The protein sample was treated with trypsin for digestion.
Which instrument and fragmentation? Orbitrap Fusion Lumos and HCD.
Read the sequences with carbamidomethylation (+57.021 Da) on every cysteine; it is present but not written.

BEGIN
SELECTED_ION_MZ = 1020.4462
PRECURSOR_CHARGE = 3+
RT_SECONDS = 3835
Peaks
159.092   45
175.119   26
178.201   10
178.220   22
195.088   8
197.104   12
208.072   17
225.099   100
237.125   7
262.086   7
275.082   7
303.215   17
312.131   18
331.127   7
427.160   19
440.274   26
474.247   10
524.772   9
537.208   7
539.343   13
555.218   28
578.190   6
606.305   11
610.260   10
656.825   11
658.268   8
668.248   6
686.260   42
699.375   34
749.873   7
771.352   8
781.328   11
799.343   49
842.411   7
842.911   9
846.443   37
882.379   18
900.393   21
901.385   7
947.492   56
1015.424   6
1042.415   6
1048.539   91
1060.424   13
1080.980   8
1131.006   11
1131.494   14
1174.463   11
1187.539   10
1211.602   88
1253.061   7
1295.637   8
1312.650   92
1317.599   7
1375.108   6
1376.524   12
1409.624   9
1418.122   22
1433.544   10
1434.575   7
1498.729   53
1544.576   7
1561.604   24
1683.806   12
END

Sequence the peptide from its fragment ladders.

Since the precursor at m/z 1020.4462 has charge 3+, its neutral mass is 3058.317 Da.

Here is the y series, read from the C-terminus and starting from water plus a proton (19.018):
y1 175.119: +156.101 = R
y2 303.215: +128.096 = K
y3 440.274: +137.059 = H
y4 539.343: +99.069 = V
y5 699.375: +160.032 = C(+57.02)
y6 846.443: +147.068 = F
y7 947.492: +101.049 = T
y8 1048.539: +101.047 = T
y9 1211.602: +163.063 = Y
y10 1312.650: +101.048 = T
y11 1498.729: +186.079 = W
y13 1683.806: +185.077 = a gap consistent with A + N, or G + Q
The gap from the last y ion to the whole peptide (MH+) is 1375.52, which corresponds to residues left unassigned

Here is the b series, read from the N-terminus and starting from a proton (1.007):
b2 225.099: +224.092 = a gap consistent with H + S
b3 312.131: +87.032 = S
b4 427.160: +115.029 = D
b5 555.218: +128.058 = Q
b6 686.260: +131.042 = M
b7 799.343: +113.083 = L/I
b8 900.393: +101.050 = T
b9 1060.424: +160.031 = C(+57.02)
b10 1174.463: +114.039 = N
b12 1376.524: +202.061 = a gap consistent with A + M, or D + S
b13 1433.544: +57.020 = G
b14 1561.604: +128.060 = Q

Putting the steps together: [224.092 Da]SDQMLTCN[202.061 Da]GQWTYTTFCVHKR. This is not a full sequence. L is written for L/I.

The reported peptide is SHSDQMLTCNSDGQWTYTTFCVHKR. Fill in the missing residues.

224.092: SH, 224.091 by calculation
202.061: SD, 202.059 by calculation
Whole peptide: calculated 3058.312 Da, measured 3058.317.

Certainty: high
Annotated peaks:
175.119 → y1
303.215 → y2
440.274 → y3
539.343 → y4
699.375 → y5
846.443 → y6
947.492 → y7
474.247 → y7²⁺
1048.539 → y8
524.772 → y8²⁺
1211.602 → y9
606.305 → y9²⁺
1312.650 → y10
656.825 → y10²⁺
1498.729 → y11
749.873 → y11²⁺
1683.806 → y13
842.411 → y13²⁺
1131.006 → y18²⁺
1187.539 → y19²⁺
1253.061 → y20²⁺
1418.122 → y23²⁺
225.099 → b2
312.131 → b3
427.160 → b4
555.218 → b5
686.260 → b6
799.343 → b7
900.393 → b8
1060.424 → b9
1174.463 → b10
1376.524 → b12
1433.544 → b13
1561.604 → b14
537.208 → b5-H2O
668.248 → b6-H2O
781.328 → b7-H2O
882.379 → b8-H2O
1042.415 → b9-H2O
1544.576 → b14-NH3
197.104 → a2
771.352 → a7
262.086 → TC internal
275.082 → CN internal
331.127 → SDQ internal
159.092 → imm. W
842.911 → y13²⁺ 13C